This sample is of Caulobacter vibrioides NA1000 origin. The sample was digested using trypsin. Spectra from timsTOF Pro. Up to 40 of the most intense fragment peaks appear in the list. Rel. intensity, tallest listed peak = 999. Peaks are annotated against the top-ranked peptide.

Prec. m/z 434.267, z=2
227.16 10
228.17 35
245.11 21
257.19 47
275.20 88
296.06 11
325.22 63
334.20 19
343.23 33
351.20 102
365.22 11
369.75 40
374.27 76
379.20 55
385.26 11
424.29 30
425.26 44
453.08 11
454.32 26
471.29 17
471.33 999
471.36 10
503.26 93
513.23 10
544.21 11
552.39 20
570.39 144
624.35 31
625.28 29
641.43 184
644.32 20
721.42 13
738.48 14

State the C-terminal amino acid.
Lysine, written K.

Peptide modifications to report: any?
No reportable modification.

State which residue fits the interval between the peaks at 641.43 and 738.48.
The gap equals 97.05 and corresponds to proline (P), which has a residue mass of 97.05.

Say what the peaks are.
275.20 -> y2 +KK, 374.27 -> y3 +V, 471.33 -> y4 +P, 570.39 -> y5 +V, 641.43 -> y6 +A, 738.48 -> y7 +P, 369.75 -> y7 2+, 721.42 -> b7, 379.20 -> b4-H2O, 425.26 -> prec-H2O 2+, 228.17 -> internal VK, 325.22 -> internal PVK, 424.29 -> internal VPVK

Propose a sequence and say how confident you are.
EPAVPVKK, near certain

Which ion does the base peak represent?
The peak at m/z 471.33 is the ion y4, which here means the last 4 residues (PVKK), charge 1+.

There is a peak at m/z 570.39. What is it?
The identity of the m/z 570.39 peak is y5: the last 5 residues (VPVKK), charge 1+.

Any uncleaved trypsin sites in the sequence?
Yes; the enzyme missed 1, after K7.

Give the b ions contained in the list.
b7.